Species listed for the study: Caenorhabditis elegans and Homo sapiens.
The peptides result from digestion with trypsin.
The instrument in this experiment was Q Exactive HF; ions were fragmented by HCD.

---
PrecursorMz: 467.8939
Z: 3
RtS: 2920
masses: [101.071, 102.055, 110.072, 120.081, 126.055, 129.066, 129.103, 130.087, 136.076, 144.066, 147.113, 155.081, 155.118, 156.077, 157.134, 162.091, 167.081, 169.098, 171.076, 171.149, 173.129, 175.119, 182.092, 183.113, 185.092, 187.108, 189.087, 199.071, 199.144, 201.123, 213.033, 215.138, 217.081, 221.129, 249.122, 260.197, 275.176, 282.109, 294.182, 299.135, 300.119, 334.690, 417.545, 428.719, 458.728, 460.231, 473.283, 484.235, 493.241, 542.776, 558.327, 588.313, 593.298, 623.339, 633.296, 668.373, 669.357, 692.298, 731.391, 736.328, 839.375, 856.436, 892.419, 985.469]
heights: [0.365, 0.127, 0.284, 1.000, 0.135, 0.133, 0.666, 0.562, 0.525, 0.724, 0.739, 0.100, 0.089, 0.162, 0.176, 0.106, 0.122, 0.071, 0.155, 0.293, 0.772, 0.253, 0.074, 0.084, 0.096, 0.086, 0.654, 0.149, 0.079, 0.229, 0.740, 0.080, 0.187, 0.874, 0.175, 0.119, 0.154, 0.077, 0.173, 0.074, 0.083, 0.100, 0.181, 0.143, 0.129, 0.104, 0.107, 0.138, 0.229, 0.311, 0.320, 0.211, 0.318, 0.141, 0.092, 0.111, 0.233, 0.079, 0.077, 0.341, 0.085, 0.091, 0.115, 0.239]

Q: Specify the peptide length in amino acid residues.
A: 11 residues.

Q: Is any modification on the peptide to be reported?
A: Negative.

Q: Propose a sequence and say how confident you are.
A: DTTVENREYFK
Reliability: high, 99%

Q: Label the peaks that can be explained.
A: 102.055 -> Imm-E | 120.081 -> Imm-F | 129.103 -> y1-18 | 130.087 -> y1-17 | 136.076 -> Imm-Y | 147.113 -> y1 | 189.087 -> a2 | 199.071 -> b2-18 | 217.081 -> b2 | 294.182 -> y2 | 300.119 -> b3-18 | 428.719 -> y6(2+) | 484.235 -> y7-18(2+) | 493.241 -> y7(2+) | 542.776 -> y8(2+) | 593.298 -> y9(2+) | 856.436 -> y6 | 985.469 -> y7

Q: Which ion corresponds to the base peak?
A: m/z 120.081 corresponds to Imm-F, i.e. the immonium ion of phenylalanine.

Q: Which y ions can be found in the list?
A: y1, y2, y6, y7, y8 and y9.

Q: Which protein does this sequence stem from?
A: Intermediate filament protein ifa-4 (ifa-4, P90900, Caenorhabditis elegans), residues 264 to 274.